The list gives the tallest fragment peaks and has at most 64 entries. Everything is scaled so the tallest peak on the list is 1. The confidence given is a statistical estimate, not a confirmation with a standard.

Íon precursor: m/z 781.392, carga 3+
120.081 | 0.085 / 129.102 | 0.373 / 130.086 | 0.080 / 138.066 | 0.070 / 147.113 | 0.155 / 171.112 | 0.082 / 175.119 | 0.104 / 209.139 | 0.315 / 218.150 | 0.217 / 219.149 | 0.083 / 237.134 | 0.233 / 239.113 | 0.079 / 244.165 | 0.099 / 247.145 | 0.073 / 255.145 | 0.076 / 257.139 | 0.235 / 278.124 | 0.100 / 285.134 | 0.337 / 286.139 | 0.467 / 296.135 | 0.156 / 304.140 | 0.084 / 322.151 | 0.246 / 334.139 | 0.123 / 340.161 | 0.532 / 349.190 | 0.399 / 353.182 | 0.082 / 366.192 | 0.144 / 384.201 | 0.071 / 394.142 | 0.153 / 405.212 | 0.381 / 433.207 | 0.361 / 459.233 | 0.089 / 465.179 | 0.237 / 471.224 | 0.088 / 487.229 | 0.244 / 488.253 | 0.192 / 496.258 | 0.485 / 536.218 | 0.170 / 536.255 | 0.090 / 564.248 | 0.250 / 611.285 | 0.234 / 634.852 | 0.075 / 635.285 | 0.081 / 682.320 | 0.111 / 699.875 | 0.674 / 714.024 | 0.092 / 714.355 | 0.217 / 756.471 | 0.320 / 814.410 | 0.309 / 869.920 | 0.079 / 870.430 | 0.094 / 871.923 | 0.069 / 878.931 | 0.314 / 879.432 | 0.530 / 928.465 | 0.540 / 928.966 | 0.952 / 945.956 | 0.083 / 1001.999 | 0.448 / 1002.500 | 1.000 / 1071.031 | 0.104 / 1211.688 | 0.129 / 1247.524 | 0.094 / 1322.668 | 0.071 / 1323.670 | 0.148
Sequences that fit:
  TTHFVEGGDAGNREDQINRLI (probable)
PTMs: none
Matched intensity: 52%
Cleavages seen: 7 of 20
Protein: Large ribosomal subunit protein uL30 (RPL7, P18124)
Residues: 224-244
Peaks accounted for:
| m/z | ion |
|---|---|
| 120.08 | F immonium |
| 286.14 | VEG internal |
| 322.15 | b3-H2O |
| 340.16 | b3 |
| 384.20 | HFV internal |
| 433.21 | FVEG internal |
| 459.23 | a4 |
| 487.23 | b4 |
| 699.88 | y12++ |
| 714.02 | y19+++ |
| 714.36 | y19+++ iso1 |
| 756.47 | y6 |
| 814.41 | y15++ |
| 869.92 | y16-H2O++ |
| 870.43 | y16-H2O++ iso1 |
| 878.93 | y16++ |
| 879.43 | y16++ iso1 |
| 928.47 | y17++ |
| 928.97 | y17++ iso1 |
| 1002.00 | y18++ |
| 1002.50 | y18++ iso1 |

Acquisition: The sample analysed here came from Homo sapiens. The sample: clinical group: histologically normal; time: fetal; material: liver; extract: basic reversed-phase peptide fractionation; method: basic reversed-phase fractionation, LTQ Orbitrap Elite; fraction: 21. Fragmentation was carried out by HCD.